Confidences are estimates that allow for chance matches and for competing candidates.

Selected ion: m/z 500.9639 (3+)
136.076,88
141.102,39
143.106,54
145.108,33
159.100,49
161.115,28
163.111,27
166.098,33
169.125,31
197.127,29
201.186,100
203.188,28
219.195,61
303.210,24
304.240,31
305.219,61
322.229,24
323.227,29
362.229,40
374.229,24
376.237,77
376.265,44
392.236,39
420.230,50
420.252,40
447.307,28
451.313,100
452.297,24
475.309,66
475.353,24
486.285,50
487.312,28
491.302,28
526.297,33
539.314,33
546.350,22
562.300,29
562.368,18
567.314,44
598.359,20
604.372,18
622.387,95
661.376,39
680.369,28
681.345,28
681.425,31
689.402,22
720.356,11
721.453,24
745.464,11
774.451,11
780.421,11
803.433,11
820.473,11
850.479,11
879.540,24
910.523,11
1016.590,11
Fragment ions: y1 = 451.313, y3 = 681.345, y4 = 780.421, y5 = 879.540, b1 = 376.237, b2 = 475.309, b3 = 622.387, b4 = 721.453, b3-H2O = 604.372, a2 = 447.307
ID: [iTRAQ8plex]-AVFVVDDK[iTRAQ8plex], 99%
Modifications: an iTRAQ 8-plex tag on the N-terminus and an iTRAQ 8-plex tag on K8
Elemental formula: C55[13C]14H113N15[15N]2O19
Theoretical neutral mass: 1499.8809 Da
Precursor error: -7.3 ppm
Explained intensity: 23%
Backbone bonds with an ion: 6 of 7
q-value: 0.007
Species: Thermococcus eurythermalis
Precursor neutral mass: 1499.870 Da

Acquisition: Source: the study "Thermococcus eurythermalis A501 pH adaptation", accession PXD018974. Organism of origin: Thermococcus eurythermalis. Recorded for this sample: strain: A501; material: cells; medium: Thermococcales rich medium; time: mid-exponential phase; mixed conditions: pH 4, pH 7 (control), pH 9; genome: CP008887-CP008888. Proteins were subjected to digestion with trypsin. Note that the instrument was TripleTOF 5600.